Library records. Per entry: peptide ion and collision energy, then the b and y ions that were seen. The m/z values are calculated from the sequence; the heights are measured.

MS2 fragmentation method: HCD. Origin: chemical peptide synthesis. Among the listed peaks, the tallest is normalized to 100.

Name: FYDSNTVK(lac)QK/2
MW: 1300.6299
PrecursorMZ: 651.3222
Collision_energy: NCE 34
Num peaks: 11
147.113 20 y1
275.171 14 y2
311.139 17 b2
426.166 11 b3
475.287 66 y3
574.356 20 y4
675.404 19 y5
789.446 20 y6
876.479 41 y7
991.505 100 y8
1154.569 16 y9

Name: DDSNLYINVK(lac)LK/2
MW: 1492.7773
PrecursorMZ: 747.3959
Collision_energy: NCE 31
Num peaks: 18
147.113 61 y1
231.061 57 b2
260.197 30 y2
318.093 14 b3
432.136 21 b4
460.313 43 y3
475.289 2 y7^2
545.220 40 b5
559.381 17 y4
632.369 1 y10^2
673.424 46 y5
708.284 6 b6
786.508 81 y6
821.368 2 b7
949.572 100 y7
1062.656 25 y8
1176.699 4 y9
1263.731 1 y10

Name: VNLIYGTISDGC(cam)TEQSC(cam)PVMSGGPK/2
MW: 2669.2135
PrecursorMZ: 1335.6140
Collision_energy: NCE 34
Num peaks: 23
147.113 2 y1
214.119 100 b2
244.166 9 y2
301.187 11 y3
327.203 99 b3
358.208 23 y4
440.287 15 b4
445.241 40 y5
576.281 37 y6
603.350 6 b5
675.349 3 y7
761.419 4 b7
772.402 77 y8
932.433 25 y9
1019.465 27 y10
1147.523 17 y11
1276.566 8 y12
1377.614 10 y13
1537.644 2 y14
1594.666 18 y15
1709.693 8 y16
1796.725 17 y17
1909.809 3 y18

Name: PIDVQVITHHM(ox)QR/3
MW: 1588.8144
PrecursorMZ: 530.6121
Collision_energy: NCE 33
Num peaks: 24
175.119 25 y1
211.144 28 b2
294.140 8 y4^2
303.178 9 y2
326.171 47 b3
362.669 15 y5^2
413.193 11 y6^2
425.239 12 b4
450.213 20 y3
469.735 15 y7^2
519.269 20 y8^2
553.298 16 b5
583.298 22 y9^2
587.272 42 y4
632.833 31 y10^2
652.366 13 b6
690.346 100 y11^2
724.331 32 y5
746.888 39 y12^2
765.451 3 b7
825.378 56 y6
938.463 38 y7
1037.531 20 y8
1165.589 7 y9

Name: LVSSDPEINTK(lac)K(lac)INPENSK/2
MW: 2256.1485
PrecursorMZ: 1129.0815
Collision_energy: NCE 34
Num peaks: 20
147.113 5 y1
213.160 31 b2
234.145 13 y2
300.192 9 b3
348.188 15 y3
477.230 4 y4
502.251 7 b5
574.283 100 y5
688.326 55 y6
728.346 9 b7
801.410 22 y7
841.430 4 b8
878.460 5 y14^2
955.491 10 b16^2
1001.526 24 y8
1201.642 16 y9
1302.690 16 y10
1416.733 29 y11
1529.817 9 y12
1755.912 15 y14

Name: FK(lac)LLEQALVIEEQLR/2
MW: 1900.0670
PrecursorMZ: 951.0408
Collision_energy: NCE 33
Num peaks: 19
175.119 30 y1
288.203 9 y2
348.192 100 b2
416.262 14 y3
461.276 51 b3
545.304 20 y4
574.360 6 b4
674.347 24 y5
743.414 8 b12^2
787.431 42 y6
831.461 4 b6
886.499 38 y7
902.498 8 b7
999.583 49 y8
1070.620 57 y9
1198.679 57 y10
1327.722 63 y11
1440.806 57 y12
1553.890 66 y13

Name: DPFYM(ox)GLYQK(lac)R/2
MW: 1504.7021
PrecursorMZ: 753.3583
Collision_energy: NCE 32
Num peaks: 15
175.119 58 y1
213.087 39 b2
360.155 52 b3
375.235 12 y2
418.735 3 y6^2
503.294 15 y3
523.219 29 b4
666.357 39 y4
670.254 4 b5
695.845 1 y10^2
779.441 14 y5
836.462 100 y6
983.498 49 y7
1146.561 30 y8
1293.630 4 y9